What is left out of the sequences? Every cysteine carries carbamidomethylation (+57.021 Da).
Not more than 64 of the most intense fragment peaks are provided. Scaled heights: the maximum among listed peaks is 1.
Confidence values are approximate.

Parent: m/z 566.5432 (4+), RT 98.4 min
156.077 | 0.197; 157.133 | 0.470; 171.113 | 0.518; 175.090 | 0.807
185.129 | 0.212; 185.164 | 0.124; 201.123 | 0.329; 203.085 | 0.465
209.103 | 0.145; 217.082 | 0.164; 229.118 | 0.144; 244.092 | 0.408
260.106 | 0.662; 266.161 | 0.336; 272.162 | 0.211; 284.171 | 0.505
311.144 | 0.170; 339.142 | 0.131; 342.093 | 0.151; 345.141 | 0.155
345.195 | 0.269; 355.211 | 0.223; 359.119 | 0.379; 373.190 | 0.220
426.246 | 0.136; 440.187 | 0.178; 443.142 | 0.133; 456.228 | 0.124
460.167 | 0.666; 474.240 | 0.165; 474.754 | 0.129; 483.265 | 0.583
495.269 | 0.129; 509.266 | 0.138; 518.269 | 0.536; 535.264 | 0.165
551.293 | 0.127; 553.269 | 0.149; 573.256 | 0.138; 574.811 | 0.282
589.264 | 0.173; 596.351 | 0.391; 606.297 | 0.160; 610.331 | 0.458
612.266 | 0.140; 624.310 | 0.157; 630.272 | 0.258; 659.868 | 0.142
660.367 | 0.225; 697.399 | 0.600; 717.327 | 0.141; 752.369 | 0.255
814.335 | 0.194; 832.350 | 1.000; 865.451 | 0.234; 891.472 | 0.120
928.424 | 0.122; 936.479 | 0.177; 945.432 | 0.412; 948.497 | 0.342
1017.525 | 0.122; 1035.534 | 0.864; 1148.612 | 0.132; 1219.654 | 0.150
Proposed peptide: AMGLTDQDIVALSGGHTIGAAHK
P(correct): 99%
Molecular formula: C96H159N29O32S
Calculated monoisotopic mass: 2262.1427 Da
Mass error: +0.5 ppm
Intensity explained: 83%
Measured neutral mass: 2262.144 Da
Residues whose order the peaks leave open: A1-M2, G15-H16, H22-K23
Explained peaks:
284.171 y2
355.211 y3
426.246 y4
483.265 y5
596.351 y6
697.399 y7
891.472 y9
948.497 y10
474.754 y10^2
1035.534 y11
518.269 y11^2
1148.612 y12
574.811 y12^2
1219.654 y13
610.331 y13^2
659.868 y14^2
203.085 b2
260.106 b3
373.190 b4
474.240 b5
589.264 b6
717.327 b7
832.350 b8
945.432 b9
266.161 y2-18
1017.525 y11-18
509.266 y11-18^2
456.228 b5-18
814.335 b8-18
175.090 a2
345.195 a4
157.133 int(AL-28)
171.113 int(GL)
185.129 int(AL)
201.123 int(LS)
209.103 int(AH)
217.082 int(TD)
229.118 int(DI)
244.092 int(DQ)
272.162 int(GLT)
339.142 int(SGGH)
345.141 int(TDQ)
359.119 int(DQD)
460.167 int(TDQD)
660.367 y14^2+i

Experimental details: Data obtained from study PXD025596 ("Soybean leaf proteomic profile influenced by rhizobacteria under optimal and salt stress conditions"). The sample derives from Glycine max. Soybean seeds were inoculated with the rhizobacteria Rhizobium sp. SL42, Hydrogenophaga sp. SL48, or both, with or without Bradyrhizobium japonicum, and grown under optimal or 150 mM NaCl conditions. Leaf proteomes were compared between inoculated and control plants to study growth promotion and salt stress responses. Recorded for this sample: material: leaf; setting: growth chamber, vermiculite; time: 28 days after planting. Proteolytic enzyme: trypsin. Mass spectrometer: Q Exactive HF.